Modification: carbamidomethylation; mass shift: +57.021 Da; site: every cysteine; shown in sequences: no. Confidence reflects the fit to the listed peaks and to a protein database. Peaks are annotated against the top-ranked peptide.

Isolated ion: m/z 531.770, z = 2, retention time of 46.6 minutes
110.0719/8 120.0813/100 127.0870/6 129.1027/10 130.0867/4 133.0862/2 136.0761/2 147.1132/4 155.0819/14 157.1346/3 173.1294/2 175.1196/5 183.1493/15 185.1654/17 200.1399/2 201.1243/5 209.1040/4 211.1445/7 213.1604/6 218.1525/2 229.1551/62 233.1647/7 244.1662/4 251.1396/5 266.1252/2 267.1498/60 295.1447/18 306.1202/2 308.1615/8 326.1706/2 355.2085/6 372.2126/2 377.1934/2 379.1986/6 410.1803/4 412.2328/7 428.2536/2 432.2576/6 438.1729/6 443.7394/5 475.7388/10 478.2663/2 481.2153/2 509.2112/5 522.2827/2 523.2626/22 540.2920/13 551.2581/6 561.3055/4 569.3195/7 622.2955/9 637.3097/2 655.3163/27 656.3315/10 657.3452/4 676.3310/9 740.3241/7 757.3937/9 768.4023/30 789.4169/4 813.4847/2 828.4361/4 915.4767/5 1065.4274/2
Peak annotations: 120.0813 imm F; 267.1498 a(2); 768.4023 y(7); 655.3163 y(6); 523.2626 b(4); 295.1447 b(2); 540.2920 y(5); 129.1027 y(1)-H2O; 110.0719 imm H; 412.2328 y(4); 438.1729 int. DQGH; 355.2085 y(3); 915.4767 y(8); 201.1243 y(2)-NH3; 147.1132 y(1); 209.1040 int. HA; 130.0867 y(1)-NH3; 266.1252 int. GHA; 637.3097 y(6)-H2O; 200.1399 y(2)-H2O; 218.1525 y(2)
Peptide matches:
1. FFIDQGHAK - 0.99
Molecular formula: C50H71N13O13
Theoretical neutral mass: 1061.5294 Da
Explained intensity: 53%
Protein's organism: Homo sapiens
Order not fixed by the main ion series: none

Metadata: This sample is of Homo sapiens origin. These are HCD spectra.